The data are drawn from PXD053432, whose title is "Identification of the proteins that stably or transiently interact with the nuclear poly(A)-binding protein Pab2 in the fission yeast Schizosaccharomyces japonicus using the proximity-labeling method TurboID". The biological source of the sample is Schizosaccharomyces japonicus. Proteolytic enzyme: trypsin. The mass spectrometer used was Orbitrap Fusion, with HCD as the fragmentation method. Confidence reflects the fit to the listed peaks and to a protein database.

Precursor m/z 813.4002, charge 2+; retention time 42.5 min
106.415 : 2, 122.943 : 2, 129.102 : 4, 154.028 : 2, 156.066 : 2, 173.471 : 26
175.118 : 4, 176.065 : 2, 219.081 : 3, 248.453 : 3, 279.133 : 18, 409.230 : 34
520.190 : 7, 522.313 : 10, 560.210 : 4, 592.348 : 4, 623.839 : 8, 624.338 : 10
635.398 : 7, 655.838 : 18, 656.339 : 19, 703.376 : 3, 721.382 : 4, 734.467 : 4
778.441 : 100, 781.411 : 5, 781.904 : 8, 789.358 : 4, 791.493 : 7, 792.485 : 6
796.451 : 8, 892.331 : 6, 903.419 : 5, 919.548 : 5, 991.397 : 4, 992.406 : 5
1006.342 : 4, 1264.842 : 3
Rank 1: [Gln->pyro-Glu]-QGFPM[Oxidation]M[Oxidation]QGVLLPHR
Assignment confidence: firm
Alternative assignments: n/a
Modified residues: cyclisation to pyroglutamate on the N-terminus, oxidation on M5 and oxidation on M6; Elemental formula: C72H112N20O19S2; Theoretical neutral mass: 1624.7854 Da; Explained intensity: 40%; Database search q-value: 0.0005; Order taken from the database: Q1-F3, P4-M6, P12-H13
Assigned peaks: y1 = 175.12, y3 = 409.23, internal-PM[Oxidation]M[Oxidation]Q = 520.19, y4 = 522.31, y11-CH4SO++ = 623.84, y11-CH4SO++ isotope = 624.34, y5 = 635.40, y11++ = 655.84, y11++ isotope = 656.34, y6 = 734.47, y7 = 791.49, b8 = 892.33, y8 = 919.55, b9 = 991.40, b9 isotope = 992.41